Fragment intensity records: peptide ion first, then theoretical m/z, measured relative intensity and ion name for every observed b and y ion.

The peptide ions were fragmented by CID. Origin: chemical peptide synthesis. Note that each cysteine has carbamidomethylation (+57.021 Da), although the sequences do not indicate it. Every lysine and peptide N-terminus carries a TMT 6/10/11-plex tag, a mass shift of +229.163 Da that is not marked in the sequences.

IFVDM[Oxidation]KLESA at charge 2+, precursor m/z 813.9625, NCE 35
343.254 19 b1
462.257 4 y6++
490.323 19 b2
589.391 15 b3
604.859 12 b6++
642.839 2 y9++
661.401 21 b7++
704.418 100 b4
725.923 54 b8++
769.439 29 b9++
776.472 7 y5
851.453 2 b5
923.507 44 y6
1038.534 12 y7
1137.602 8 y8
1284.671 20 y9

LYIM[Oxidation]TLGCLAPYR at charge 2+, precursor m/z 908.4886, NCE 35
343.254 80 b1
418.708 20 y7++
435.235 80 y3
506.318 100 b2
619.402 100 b3
766.437 20 b4
779.387 20 y6
836.408 80 y7
867.485 40 b5
949.492 20 y8
980.569 40 b6
1037.590 20 b7
1050.540 40 y9
1197.621 60 b8
1310.705 60 b9
1381.742 60 b10
1473.723 60 y12

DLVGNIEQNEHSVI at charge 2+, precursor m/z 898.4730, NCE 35
345.197 6 b1
455.261 6 y4
458.281 6 b2
557.350 12 b3
614.371 2 b4
698.347 2 y6
726.378 22 y13++
728.414 8 b5
739.875 71 b11++
783.391 100 b12++
826.405 4 y7
832.926 33 b13++
841.498 18 b6
955.448 4 y8
970.541 18 b7
1098.599 10 b8
1212.642 8 b9
1239.596 8 y11
1341.685 29 b10

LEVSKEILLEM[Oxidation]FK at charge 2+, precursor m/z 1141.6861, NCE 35
343.254 6 b1
376.276 40 y1
472.297 38 b2
513.299 3 y6++
523.344 36 y2
571.365 30 b3
572.853 10 b6++
629.395 15 b7++
634.362 3 y8++
658.397 15 b4
670.380 25 y3
685.937 14 b8++
742.479 17 b9++
799.422 30 y4
807.000 35 b10++
812.991 8 y9++
856.507 14 y10++
880.518 12 b11++
906.041 22 y11++
912.506 40 y5
954.052 9 b12++
970.563 21 y12++
1015.655 46 b5
1025.590 36 y6
1144.698 53 b6
1257.782 96 b7
1267.717 20 y8
1370.866 100 b8
1483.950 89 b9
1612.993 98 b10
1624.975 7 y9
1712.007 15 y10
1760.028 9 b11
1811.075 7 y11
1907.096 14 b12
1940.118 4 y12

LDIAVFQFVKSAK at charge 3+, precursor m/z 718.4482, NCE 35
376.276 42 y1
446.305 24 y4++
447.313 30 y2
458.281 3 b2
495.839 30 y5++
534.345 67 y3
569.373 55 y6++
571.365 9 b3
633.403 6 y7++
642.402 45 b4
706.937 6 y8++
791.990 3 y10++
810.500 100 b10++
848.532 6 y11++
854.016 39 b11++
888.539 3 b6
889.534 39 b12++
891.603 48 y4
906.045 6 y12++
990.671 58 y5
1016.598 27 b7
1137.740 21 y6
1163.666 15 b8
1262.735 12 b9
1412.867 6 y8

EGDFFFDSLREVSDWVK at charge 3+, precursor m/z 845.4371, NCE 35
331.215 1 y3++
359.213 4 b1
376.276 16 y1
416.234 2 b2
475.344 6 y2
531.261 28 b3
624.351 1 y8++
661.423 61 y3
678.330 3 b4
680.893 2 y9++
722.359 8 b10++
724.409 41 y10++
776.450 4 y4
781.922 2 y11++
786.880 3 b11++
825.398 9 b5
863.482 6 y5
879.930 2 b13++
928.991 6 y13++
937.444 100 b14++
962.551 4 y6
972.466 3 b6
1002.525 40 y14++
1030.484 6 b15++
1060.039 1 y15++
1080.018 10 b16++
1087.493 36 b7
1088.549 33 y16++
1091.593 4 y7
1174.525 3 b8
1287.609 2 b9

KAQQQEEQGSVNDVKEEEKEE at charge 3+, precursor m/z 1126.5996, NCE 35
521.824 4 b5++
586.345 8 b6++
587.428 21 b1
634.361 13 y3
650.867 7 b7++
658.465 8 b2
689.877 10 y7++
714.896 9 b8++
739.411 100 y8++
743.407 5 b9++
763.404 14 y4
786.524 19 b3
796.925 16 y9++
836.457 7 b11++
853.946 5 y10++
892.446 18 y5
893.478 16 b12++
903.480 16 y11++
914.582 10 b4
946.996 8 y12++
950.992 20 b13++
975.507 21 y13++
1000.526 10 b14++
1021.489 18 y6
1039.536 14 y14++
1042.641 8 b5
1104.058 19 y15++
1168.579 7 y16++
1171.684 17 b6
1179.155 8 b15++
1232.608 3 y17++
1243.676 16 b16++
1296.637 2 y18++
1300.726 22 b7
1308.198 13 b17++
1360.667 7 y19++
1372.719 18 b18++
1378.747 10 y7
1396.185 14 y20++
1428.785 13 b8
1477.815 14 y8
1485.806 3 b9
1551.348 1 b19++
1572.838 4 b10
1592.842 4 y9
1615.869 2 b20++
1671.907 5 b11
1706.885 7 y10
1785.950 6 b12
1805.953 2 y11
1892.985 2 y12
1900.976 24 b13
1950.007 3 y13

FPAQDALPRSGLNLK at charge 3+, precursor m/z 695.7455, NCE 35
376.276 5 y1
377.239 20 b1
489.360 2 y2
545.328 3 b3
557.351 9 y8++
603.403 3 y3
613.348 3 b9++
613.893 4 y9++
649.411 100 y10++
673.387 3 b4
706.925 3 y11++
716.487 1 y4
770.954 3 y12++
773.508 2 y5
788.414 47 b5
798.938 3 b13++
806.473 3 y13++
855.480 56 b14++
859.451 4 b6
860.540 7 y6
972.535 6 b7
1113.694 1 y8